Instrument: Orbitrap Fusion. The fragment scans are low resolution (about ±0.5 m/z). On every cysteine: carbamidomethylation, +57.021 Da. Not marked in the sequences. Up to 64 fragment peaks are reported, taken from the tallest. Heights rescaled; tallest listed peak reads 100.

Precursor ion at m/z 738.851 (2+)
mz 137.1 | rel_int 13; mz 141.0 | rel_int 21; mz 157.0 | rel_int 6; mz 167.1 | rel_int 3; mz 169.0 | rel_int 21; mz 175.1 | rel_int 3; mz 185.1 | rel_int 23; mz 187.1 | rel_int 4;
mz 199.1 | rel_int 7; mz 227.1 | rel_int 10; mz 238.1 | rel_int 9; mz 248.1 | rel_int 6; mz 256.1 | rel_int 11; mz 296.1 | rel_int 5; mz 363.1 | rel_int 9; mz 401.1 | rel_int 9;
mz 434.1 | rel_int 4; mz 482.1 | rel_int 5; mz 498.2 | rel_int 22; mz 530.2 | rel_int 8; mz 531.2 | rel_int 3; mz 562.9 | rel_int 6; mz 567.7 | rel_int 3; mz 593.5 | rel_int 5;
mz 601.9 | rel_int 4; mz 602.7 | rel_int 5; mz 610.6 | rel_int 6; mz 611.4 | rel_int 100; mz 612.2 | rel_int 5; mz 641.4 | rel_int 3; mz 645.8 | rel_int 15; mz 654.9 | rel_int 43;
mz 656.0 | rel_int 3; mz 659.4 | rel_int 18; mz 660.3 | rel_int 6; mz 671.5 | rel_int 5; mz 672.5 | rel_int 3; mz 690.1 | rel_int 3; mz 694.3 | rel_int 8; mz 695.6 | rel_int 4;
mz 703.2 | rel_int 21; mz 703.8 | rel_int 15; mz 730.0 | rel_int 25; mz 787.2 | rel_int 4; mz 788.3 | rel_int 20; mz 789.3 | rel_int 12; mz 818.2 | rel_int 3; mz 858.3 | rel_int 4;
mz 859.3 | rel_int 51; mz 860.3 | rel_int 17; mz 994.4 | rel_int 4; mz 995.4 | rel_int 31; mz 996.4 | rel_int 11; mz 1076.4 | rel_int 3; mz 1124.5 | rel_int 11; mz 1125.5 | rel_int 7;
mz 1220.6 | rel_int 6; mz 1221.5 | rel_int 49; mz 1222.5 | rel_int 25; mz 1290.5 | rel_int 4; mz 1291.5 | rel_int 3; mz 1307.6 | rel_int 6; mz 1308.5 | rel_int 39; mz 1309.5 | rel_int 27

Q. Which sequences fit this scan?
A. APSPEK(+8)AEEESER(+10) (99%)

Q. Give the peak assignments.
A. 141.0 [a2], 167.1 [y1-H2O], 169.0 [b2], 185.1 [y1], 238.1 [b3-H2O], 256.1 [b3], 296.1 [y2-H2O], 401.1 [y3], 482.1 [b5], 498.2 [y8++], 530.2 [y4], 531.2 [y4 isotope], 562.9 [y9++], 611.4 [y10++], 645.8 [y11-H2O++], 654.9 [y11++], 659.4 [y5], 660.3 [y5 isotope], 694.3 [y12-H2O++], 703.2 [y12++], 730.0 [parent-H2O++], 788.3 [y6], 789.3 [y6 isotope], 859.3 [y7], 860.3 [y7 isotope], 995.4 [y8], 996.4 [y8 isotope], 1076.4 [b10], 1124.5 [y9], 1125.5 [y9 isotope], 1221.5 [y10], 1222.5 [y10 isotope], 1290.5 [y11-H2O], 1308.5 [y11], 1309.5 [y11 isotope]

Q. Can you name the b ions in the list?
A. b2, b3, b5 and b10.

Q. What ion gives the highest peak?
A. The ion at m/z 611.4 is y10++, corresponding to the last 10 residues (PEKAEEESER), charge 2+.